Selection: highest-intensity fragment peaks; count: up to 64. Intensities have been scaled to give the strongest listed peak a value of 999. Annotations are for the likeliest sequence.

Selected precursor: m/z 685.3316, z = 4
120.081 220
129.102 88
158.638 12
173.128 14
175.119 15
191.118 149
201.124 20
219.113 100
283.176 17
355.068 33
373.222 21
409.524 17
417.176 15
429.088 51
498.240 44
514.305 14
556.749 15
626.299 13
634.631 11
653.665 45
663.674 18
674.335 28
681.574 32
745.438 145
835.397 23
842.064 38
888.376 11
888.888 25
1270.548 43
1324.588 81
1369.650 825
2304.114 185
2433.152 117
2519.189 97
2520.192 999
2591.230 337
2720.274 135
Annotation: 175.119 y1 +R, 745.438 y6, 373.222 y6^2, 514.305 y9^2 +PGK, 674.335 y11^2 +C(+57.02)C(+57.02), 663.674 y16^3, 2304.114 y19 +AED, 2433.152 y20 +E, 2520.192 y21 +S, 2591.230 y22 +A, 219.113 b2 +FA, 417.176 b4-18, 191.118 a2, 1369.650 prec^2, 283.176 internal PGK, 120.081 imm(F)
Rank 1: FASEAEDKIREDC(+57.02)C(+57.02)PGKPLNVFR [90%]
Elemental formula: C117H184N34O38S2 | Calculated monoisotopic mass: 2737.2952 Da | Matched intensity: 79% | Bond coverage: 9 of 22 | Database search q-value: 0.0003 | Protein match: Leucine--tRNA ligase, cytoplasmic (LARS1, Q9P2J5) | Protein's organism: Homo sapiens | Observed mass: 2737.297 Da

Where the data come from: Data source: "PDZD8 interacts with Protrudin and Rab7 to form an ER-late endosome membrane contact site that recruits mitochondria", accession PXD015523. The sample comes from Homo sapiens. Sample conditions: strain: HCT116; material: cells; treatment: DSP crosslinking; extract: immunoprecipitation, on-bead tryptic digest. The protease used was trypsin. The spectra were recorded on Q Exactive Plus. Peaks come from MaxQuant's processed lists, in which most multiply charged fragments are given as 1+.